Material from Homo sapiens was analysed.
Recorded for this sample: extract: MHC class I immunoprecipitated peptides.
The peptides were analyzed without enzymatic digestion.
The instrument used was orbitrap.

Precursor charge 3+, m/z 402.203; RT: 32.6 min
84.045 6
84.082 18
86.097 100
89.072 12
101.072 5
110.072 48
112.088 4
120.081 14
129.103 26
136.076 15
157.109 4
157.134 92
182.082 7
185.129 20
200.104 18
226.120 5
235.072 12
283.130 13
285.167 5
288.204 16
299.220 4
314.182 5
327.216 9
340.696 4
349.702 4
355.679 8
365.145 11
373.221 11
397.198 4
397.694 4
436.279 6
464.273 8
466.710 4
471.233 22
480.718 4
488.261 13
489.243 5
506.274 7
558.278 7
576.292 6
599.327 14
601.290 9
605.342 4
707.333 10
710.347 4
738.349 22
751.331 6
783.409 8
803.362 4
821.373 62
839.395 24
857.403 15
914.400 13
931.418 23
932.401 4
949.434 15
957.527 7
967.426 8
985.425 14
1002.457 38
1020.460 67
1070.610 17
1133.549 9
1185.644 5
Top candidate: ALAQNMRHTY (confidence 99%)
Share of listed intensity explained: 58%
Protein match: Cadherin EGF LAG seven-pass G-type receptor 2 (CELSR2, Q9HCU4)
Order not fixed by the main ion series: R7-H8
Annotated peaks:
mz,ion
182.08,y1
283.13,y2
576.29,y4
707.33,y5
821.37,y6
949.43,y7
1020.46,y8
1133.55,y9
185.13,b2
558.28,y4-H2O
803.36,y6-H2O
931.42,y7-H2O
932.40,y7-NH3
466.71,y7-NH3(2+)
1002.46,y8-H2O
157.13,a2
200.10,internal-AQ
84.05,immonium Q-NH3
86.10,immonium L/I
101.07,immonium Q
110.07,immonium H
112.09,immonium R-NH3
136.08,immonium Y